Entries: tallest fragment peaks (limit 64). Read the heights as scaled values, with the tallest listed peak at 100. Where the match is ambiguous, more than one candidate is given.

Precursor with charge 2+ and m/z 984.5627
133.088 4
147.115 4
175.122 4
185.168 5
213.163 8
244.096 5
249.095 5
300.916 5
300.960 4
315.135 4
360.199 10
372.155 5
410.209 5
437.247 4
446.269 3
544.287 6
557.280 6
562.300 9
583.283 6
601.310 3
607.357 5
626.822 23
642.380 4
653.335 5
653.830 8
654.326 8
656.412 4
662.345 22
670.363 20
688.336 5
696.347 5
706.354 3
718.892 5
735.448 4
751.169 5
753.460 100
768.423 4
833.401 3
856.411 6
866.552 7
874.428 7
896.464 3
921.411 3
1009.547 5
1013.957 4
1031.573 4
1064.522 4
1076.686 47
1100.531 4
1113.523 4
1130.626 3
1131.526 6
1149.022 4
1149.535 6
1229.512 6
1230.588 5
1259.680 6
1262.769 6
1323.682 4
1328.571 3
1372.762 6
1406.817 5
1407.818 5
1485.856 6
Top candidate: LVM[Oxidation]TTGSWPIIPPIEGIK
Reliability: 0.90
Modifications: oxidation on M3
Bond coverage: 10 of 17
Source protein: FAD-dependent oxidoreductase (RAK27_07505, A0AAW9JV79)
Species: Carnobacterium maltaromaticum
Precursor neutral mass: 1967.111 Da
Residues the ladder does not order: L1-V2, G6-S7, P9-I10, P13-I14, E15-I17
Ion assignments: 147.115 = y1, 185.168 = a2, 213.163 = b2, 249.095 = M[Oxidation]T internal, 360.199 = b3, 437.247 = PPIE internal, 446.269 = y4, 544.287 = b5-18, 562.300 = b5, 601.310 = b6-18, 607.357 = PPIEGI internal, 656.412 = y6, 688.336 = b7-18, 706.354 = b7, 735.448 = y7-18, 753.460 = y7, 866.552 = y8, 874.428 = b8-18, 1076.686 = y10, 1262.769 = y11, 1406.817 = y13, 1407.818 = y13 13C

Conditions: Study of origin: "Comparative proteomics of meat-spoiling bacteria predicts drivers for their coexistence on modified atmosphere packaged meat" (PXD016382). Recorded for this sample: material: bacterial cells; medium: meat simulation medium; time: exponential growth phase. Digestion was done with trypsin. Acquisition: HCD on Q Exactive HF-X.